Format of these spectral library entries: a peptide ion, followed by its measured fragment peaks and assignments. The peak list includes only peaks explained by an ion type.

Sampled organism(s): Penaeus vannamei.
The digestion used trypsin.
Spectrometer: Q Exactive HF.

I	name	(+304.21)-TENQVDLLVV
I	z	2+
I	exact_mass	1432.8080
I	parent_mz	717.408
217.154; 22 "y2" | 406.254; 14 "b1" | 535.297; 19 "b2" | 777.399; 33 "b4" |
991.492; 100 "b6" | 1104.578; 54 "b7" | 1217.670; 13 "b8"
Estimated probability: 0.99

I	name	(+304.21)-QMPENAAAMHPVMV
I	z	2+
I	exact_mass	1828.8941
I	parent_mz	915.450
104.053; 13 "Imm-M" | 110.072; 100 "Imm-H" | 169.134; 27 "PV-28 internal" | 197.129; 37 "PV internal" |
235.120; 13 "HP internal" | 249.127; 24 "y2" | 328.169; 12 "PVM internal" | 433.270; 50 "b1" |
445.249; 19 "y4" | 536.320; 9 "a2" | 564.309; 41 "b2" | 693.332; 11 "b10^2" |
975.485; 8 "b6" | 1046.529; 9 "b7" | 1117.563; 28 "b8" | 1248.603; 30 "b9"
Estimated probability: 0.99